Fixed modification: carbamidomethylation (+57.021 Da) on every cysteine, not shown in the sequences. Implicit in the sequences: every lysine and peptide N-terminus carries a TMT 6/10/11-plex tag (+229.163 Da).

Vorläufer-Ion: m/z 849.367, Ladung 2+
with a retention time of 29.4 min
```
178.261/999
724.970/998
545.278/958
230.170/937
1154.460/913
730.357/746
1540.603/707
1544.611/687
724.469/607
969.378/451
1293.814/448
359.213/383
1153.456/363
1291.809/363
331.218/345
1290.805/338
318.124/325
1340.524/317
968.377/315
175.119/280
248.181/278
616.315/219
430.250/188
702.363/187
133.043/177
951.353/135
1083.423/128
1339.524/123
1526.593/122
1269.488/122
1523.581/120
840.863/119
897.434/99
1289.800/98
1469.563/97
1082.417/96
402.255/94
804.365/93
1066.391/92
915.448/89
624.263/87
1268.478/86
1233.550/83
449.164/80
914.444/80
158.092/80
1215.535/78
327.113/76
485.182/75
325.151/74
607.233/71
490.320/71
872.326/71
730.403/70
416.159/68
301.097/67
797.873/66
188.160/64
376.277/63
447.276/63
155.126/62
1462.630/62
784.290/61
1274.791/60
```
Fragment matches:
  175.12 y1
  624.26 y5
  784.29 y6
  968.38 y8
  1082.42 y9
  1153.46 y10
  1268.48 y11
  1339.52 y12
  359.21 b1
  430.25 b2
  545.28 b3
  616.32 b4
  730.36 b5
  914.44 b7
  158.09 y1-NH3
  318.12 y2-NH3
  449.16 y3-NH3
  607.23 y5-NH3
  951.35 y8-NH3
  331.22 a1
  402.26 a2
  702.36 a5
  416.16 internal PSCA
  133.04 imm C(cam)
  230.17 intact tag
  915.45 b7 iso1
  1083.42 y9 iso1
  1269.49 y11 iso1
Putative peptide: EADANPSCASMCR
Confidence in the match: 0.99
Also possible: -
Mods: only the fixed ones
Elemental formula: C62[13C]4H109N20[15N]O25S3
Calculated monoisotopic mass: 1696.7170 Da
Matched intensity: 43%
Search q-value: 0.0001
Measured neutral mass: 1696.719 Da
Residues whose order the peaks leave open: P6-S7, A9-C12

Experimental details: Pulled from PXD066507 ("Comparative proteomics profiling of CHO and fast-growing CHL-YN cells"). The sample material stems from Cricetulus griseus. Sample details: tmt channels: CHO-K1-IgG cells, CHL-YN-IgG cells, lung tissue (triplicates); fraction: 24. enzyme=trypsin. Instrument used: Orbitrap Fusion Lumos. Fragmentation used: HCD.